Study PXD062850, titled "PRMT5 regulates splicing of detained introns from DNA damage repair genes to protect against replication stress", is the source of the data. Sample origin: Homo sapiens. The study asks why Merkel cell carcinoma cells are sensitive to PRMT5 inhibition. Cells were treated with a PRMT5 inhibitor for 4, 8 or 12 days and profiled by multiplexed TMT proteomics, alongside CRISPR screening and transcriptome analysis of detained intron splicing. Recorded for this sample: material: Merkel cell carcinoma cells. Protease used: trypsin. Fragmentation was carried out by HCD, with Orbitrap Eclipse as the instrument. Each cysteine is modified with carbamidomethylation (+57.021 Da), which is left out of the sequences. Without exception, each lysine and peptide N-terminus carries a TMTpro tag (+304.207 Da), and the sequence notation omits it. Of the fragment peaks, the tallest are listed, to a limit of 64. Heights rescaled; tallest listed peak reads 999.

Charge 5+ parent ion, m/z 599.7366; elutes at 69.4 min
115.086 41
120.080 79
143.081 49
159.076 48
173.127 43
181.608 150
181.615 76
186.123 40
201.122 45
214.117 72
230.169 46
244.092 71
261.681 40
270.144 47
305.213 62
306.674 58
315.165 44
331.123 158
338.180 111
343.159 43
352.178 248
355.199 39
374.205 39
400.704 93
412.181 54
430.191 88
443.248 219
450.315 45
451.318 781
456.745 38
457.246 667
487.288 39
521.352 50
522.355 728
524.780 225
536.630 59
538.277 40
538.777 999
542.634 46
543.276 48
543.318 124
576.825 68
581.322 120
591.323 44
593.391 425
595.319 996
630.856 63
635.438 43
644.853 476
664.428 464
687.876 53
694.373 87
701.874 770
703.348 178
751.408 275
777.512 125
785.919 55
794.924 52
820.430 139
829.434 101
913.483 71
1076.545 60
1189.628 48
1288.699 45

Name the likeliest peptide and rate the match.
THCPIYLVNVSSISAGDVIAAAK (confidence 99%)

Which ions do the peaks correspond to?
451.318 y1
522.355 y2
261.681 y2++
593.391 y3
664.428 y4
777.512 y5
543.318 b2
703.348 b3
352.178 b3++
400.704 b4++
913.483 b5
457.246 b5++
1076.545 b6
538.777 b6++
1189.628 b7
595.319 b7++
1288.699 b8
644.853 b8++
701.874 b9++
751.408 b10++
794.924 b11++
785.919 b11-H2O++
829.434 b12-H2O++
115.086 internal-AA-CO
143.081 internal-AA
159.076 internal-SA
173.127 internal-SI-CO
186.123 internal-VN-CO
201.122 internal-SI
214.117 internal-VN
244.092 internal-AGD
331.123 internal-SAGD
343.159 internal-AGDV
374.205 internal-PIY
487.288 internal-PIYL
305.213 intact tag